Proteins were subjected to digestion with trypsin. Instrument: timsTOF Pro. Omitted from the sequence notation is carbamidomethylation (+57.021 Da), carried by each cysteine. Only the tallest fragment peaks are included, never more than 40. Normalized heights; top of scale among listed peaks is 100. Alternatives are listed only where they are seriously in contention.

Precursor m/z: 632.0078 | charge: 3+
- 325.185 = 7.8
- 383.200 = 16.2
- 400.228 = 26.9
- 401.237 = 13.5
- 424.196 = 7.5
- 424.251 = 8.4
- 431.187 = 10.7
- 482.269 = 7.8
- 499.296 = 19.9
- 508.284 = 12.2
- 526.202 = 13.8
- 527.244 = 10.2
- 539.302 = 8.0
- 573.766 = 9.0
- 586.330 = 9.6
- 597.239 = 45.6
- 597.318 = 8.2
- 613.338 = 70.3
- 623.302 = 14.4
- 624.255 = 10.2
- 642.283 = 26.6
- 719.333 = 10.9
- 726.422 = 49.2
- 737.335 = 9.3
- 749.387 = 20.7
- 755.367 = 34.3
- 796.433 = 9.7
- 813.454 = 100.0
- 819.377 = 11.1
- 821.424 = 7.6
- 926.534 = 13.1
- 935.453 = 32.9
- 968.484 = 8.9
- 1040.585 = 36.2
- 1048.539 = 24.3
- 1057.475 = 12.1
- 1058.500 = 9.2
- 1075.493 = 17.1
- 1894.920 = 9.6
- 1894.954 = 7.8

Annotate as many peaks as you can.
y3+ +PQR 400.228, y4+ +V 499.296, y5+ +N 613.338, y6+ +L 726.422, y7+ +S 813.454, y8+ +L 926.534, y9+ +N 1040.585, b4+ 431.187, b6+ +PN 642.283, b7+ +L 755.367, b9+ +VN 968.484, y3-NH3+ 383.200, y4-NH3+ 482.269, y7-NH3+ 796.433, int. PNL 325.185, int. PNLV 424.251

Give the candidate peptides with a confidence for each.
TSNQPNLVNLSLNVPQR [almost certain]

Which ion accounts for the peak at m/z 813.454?
m/z 813.454 corresponds to y7+, i.e. the last 7 residues (SLNVPQR), charge 1+.

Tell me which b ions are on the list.
b4, b6, b7 and b9.